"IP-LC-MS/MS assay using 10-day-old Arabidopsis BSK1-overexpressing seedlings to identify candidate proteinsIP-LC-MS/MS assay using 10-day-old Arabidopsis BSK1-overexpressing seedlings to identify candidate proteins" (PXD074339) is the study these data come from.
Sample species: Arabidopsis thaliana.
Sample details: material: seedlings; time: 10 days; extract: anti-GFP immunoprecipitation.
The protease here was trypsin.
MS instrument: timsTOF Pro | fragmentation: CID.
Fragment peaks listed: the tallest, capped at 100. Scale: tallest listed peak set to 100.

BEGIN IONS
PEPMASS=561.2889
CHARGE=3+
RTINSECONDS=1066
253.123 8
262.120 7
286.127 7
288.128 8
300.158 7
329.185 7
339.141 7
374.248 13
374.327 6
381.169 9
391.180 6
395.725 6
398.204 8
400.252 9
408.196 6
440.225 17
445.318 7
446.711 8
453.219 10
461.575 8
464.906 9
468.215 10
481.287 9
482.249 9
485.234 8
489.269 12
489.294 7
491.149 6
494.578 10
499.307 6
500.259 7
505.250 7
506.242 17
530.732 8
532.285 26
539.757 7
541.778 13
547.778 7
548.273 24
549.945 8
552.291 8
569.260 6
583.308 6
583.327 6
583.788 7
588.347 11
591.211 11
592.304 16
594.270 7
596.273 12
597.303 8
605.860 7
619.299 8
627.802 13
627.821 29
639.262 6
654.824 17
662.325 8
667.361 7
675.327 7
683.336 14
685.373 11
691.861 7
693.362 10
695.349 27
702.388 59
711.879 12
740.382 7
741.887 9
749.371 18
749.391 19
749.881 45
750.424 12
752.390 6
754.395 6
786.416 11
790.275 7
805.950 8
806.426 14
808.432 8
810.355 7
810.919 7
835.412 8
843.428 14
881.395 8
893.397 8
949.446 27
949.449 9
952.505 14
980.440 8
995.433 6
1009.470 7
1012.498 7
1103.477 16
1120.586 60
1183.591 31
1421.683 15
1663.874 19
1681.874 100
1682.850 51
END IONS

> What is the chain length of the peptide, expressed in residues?
Number of residues: 17.

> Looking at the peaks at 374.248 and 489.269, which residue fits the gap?
A residue mass of 115.027, that of aspartate (D), matches the observed gap of 115.021.

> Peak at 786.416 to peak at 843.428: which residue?
Peak-to-peak difference 57.012; matches glycine (G), residue mass 57.021.

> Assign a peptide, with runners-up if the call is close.
ALDKATADGHNVDGGLK [0.99]

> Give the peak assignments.
| m/z | ion |
|---|---|
| 300.158 | b3 |
| 374.248 | y4 |
| 440.225 | y9-NH3(2+) |
| 461.575 | y14(3+) |
| 481.287 | b5-H2O |
| 489.269 | y5 |
| 506.242 | y10(2+) |
| 541.778 | y11(2+) |
| 547.778 | b11(2+) |
| 583.308 | b6-NH3 |
| 583.788 | y12-NH3(2+) |
| 588.347 | y6 |
| 592.304 | y12(2+) |
| 597.303 | b12(2+) |
| 619.299 | y13-NH3(2+) |
| 627.802 | y13(2+) |
| 654.824 | b13(2+) |
| 683.336 | b14(2+) |
| 691.861 | y14(2+) |
| 702.388 | y7 |
| 740.382 | y15-H2O(2+) |
| 749.371 | y15(2+) |
| 786.416 | b8 |
| 843.428 | b9 |
| 1183.591 | y12 |
| 1681.874 | prec |